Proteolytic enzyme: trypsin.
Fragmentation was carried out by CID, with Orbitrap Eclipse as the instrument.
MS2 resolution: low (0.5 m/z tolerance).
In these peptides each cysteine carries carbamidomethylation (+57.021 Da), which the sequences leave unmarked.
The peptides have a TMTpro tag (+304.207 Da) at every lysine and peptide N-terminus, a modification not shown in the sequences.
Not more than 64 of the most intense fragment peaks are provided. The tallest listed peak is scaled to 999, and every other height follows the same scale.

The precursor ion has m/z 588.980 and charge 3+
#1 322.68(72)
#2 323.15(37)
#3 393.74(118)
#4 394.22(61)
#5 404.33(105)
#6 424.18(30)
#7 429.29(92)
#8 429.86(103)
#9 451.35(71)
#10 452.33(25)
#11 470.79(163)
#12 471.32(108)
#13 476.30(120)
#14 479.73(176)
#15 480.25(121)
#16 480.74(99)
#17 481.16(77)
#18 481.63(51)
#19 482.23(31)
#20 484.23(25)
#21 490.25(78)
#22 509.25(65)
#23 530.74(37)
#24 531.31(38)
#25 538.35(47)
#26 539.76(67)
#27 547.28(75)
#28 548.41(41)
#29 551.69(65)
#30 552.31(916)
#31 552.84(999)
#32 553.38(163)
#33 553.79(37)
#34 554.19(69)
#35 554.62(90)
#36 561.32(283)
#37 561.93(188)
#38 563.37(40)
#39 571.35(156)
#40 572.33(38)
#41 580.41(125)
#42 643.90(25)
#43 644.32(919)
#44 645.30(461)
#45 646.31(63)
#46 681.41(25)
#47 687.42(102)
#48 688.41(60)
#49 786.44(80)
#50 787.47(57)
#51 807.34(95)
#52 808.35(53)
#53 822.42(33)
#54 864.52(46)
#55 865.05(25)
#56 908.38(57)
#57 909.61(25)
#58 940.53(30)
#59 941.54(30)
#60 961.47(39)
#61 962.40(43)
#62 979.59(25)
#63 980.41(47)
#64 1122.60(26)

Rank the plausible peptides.
1) VPWVATYPGAEDR, 0.99

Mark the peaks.
644.32 y6 | 552.31 b7-H2O++ | 645.30 y6 iso1 | 561.32 b7++ | 479.73 b6++ | 470.79 b6-H2O++ | 393.74 b4++ | 404.33 b1 or y7++ | 687.42 b3 | 807.34 y7 | 429.29 b5++ | 786.44 b4 | 547.28 y5 | 322.68 y6++ | 539.76 y10++ | 688.41 b3 iso1 | 908.38 y8 | 808.35 y7 iso1 | 962.40 y9-NH3 | 961.47 y9-H2O | 940.53 b6-H2O | 979.59 y9 | 681.41 y12++

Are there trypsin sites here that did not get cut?
None present.

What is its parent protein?
Aromatic-amino-acid aminotransferase (KY5_4552, A0A291QCQ6), residues 221 to 233.